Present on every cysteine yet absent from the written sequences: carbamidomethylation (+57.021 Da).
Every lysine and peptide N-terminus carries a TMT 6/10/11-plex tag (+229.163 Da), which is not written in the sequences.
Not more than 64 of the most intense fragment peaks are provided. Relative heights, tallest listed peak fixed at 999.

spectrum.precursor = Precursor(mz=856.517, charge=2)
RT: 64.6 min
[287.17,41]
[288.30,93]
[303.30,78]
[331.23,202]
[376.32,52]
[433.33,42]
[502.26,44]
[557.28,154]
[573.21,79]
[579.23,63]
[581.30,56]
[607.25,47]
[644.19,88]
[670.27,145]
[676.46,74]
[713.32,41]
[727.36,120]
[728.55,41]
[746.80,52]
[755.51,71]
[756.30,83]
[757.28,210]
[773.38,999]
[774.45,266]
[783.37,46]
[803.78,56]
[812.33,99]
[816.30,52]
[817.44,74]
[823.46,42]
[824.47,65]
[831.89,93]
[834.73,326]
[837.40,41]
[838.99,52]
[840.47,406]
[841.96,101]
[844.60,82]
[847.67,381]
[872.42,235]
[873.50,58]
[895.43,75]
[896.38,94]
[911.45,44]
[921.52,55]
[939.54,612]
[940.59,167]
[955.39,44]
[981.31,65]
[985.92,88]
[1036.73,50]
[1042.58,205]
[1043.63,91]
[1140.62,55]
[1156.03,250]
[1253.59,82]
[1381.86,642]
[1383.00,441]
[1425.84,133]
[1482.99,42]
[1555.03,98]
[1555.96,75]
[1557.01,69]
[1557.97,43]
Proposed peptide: TPELGIVPPPPIPR, 0.99
Modifications: only the fixed ones
Formula: C78[13C]4H135N18[15N]O20
Calculated mass: 1711.0235 Da
Intensity explained: 65%
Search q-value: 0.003
Species: Homo sapiens
Stretches of unproven order: P2-E3, P10-R14
Fragment assignments:
  579.23 y5
  676.46 y6
  773.38 y7
  872.42 y8
  1042.58 y10
  1381.86 y13
  331.23 b1
  557.28 b3
  670.27 b4
  727.36 b5
  840.47 b6
  939.54 b7
  1036.73 b8
  755.51 y7-H2O
  823.46 b6-NH3
  921.52 b7-H2O
  303.30 a1
  812.33 a6
  911.45 a7
  847.67 prec-H2O^2
  728.55 b5+i
  774.45 y7+i
  873.50 y8+i
  940.59 b7+i
  1043.63 y10+i
  1383.00 y13+i

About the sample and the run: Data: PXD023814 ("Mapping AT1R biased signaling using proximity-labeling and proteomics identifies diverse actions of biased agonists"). The sample was prepared from Homo sapiens. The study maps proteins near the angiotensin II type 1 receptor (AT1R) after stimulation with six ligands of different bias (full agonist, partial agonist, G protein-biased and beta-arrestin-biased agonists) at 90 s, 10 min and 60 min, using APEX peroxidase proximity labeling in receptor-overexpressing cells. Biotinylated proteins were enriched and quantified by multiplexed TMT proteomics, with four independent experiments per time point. Sample details: material: cells (streptavidin-enriched proximity-labeled proteins); genotype: doxycycline-inducible AT1R-APEX overexpression; extract: biotin-streptavidin enrichment; method: TMT multiplexed labeling, Orbitrap. enzyme=trypsin. Fragmentation method: CID. Fragment tolerance: 0.5 m/z.